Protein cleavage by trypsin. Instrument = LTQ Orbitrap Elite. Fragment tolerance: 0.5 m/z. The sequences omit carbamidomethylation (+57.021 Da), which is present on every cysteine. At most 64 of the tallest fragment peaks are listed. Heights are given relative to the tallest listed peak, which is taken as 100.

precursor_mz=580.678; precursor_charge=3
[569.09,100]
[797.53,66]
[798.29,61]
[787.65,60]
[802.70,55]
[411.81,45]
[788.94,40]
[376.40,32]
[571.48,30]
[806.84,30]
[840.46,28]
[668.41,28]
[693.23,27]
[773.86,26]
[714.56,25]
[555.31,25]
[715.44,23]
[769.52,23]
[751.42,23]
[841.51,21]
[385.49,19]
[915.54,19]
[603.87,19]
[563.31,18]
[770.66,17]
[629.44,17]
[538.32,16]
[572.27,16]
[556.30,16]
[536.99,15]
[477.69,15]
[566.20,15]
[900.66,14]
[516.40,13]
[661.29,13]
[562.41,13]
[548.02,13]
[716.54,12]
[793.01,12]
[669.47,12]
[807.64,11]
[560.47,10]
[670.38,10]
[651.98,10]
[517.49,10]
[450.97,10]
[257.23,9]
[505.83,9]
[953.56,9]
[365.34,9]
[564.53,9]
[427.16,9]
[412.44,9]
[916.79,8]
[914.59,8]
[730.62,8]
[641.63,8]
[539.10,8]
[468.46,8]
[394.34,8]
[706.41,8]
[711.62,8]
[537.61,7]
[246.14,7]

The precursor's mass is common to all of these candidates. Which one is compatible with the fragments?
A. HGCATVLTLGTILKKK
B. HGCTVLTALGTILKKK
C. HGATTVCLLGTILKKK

Chosen: B (HGCTVLTALGTILKKK). Matched fragment ions of the b and y series: 17 for A, 21 for B and 17 for C.

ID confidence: 99%
Marked peaks: 516.40 = y(4), 629.44 = y(5), 730.62 = y(6), 787.65 = y(7), 394.34 = y(7) 2+, 900.66 = y(8), 450.97 = y(8) 2+, 536.99 = y(10) 2+, 773.86 = y(14) 2+, 555.31 = b(5), 668.41 = b(6), 840.46 = b(8), 953.56 = b(9), 505.83 = b(10) 2+, 797.53 = b(15) 2+, 257.23 = y(2)-H2O, 751.42 = b(7)-H2O, 411.81 = b(8)-H2O 2+, 468.46 = b(9)-H2O 2+, 603.87 = b(12)-H2O 2+